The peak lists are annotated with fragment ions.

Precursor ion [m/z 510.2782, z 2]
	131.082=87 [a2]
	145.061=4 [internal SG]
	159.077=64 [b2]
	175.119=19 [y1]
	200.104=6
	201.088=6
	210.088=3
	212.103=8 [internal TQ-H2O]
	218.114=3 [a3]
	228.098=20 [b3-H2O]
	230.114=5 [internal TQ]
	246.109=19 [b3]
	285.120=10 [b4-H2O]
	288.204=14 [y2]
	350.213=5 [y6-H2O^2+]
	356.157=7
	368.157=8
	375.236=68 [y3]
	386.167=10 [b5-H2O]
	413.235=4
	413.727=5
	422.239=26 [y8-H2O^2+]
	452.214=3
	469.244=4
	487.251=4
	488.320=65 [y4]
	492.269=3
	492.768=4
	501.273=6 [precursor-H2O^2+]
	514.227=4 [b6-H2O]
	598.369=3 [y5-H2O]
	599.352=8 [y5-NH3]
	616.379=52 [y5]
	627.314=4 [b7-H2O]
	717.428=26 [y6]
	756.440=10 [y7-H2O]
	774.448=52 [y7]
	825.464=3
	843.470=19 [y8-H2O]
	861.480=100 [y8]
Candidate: SASGTQLSLR
Certainty: very high
Chemical formula: C41H74N14O16 | Calculated monoisotopic mass: 1018.5407 Da | Error: +1.1 ppm | Explained intensity: 92% | Backbone bonds with an ion: 8 of 9 | Protein: Ephrin type-A receptor 1 (EPHA1, P21709) | Residues: 342-351 | Species: Homo sapiens

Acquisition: Sampled organism(s): Homo sapiens. Acquired with HCD fragmentation.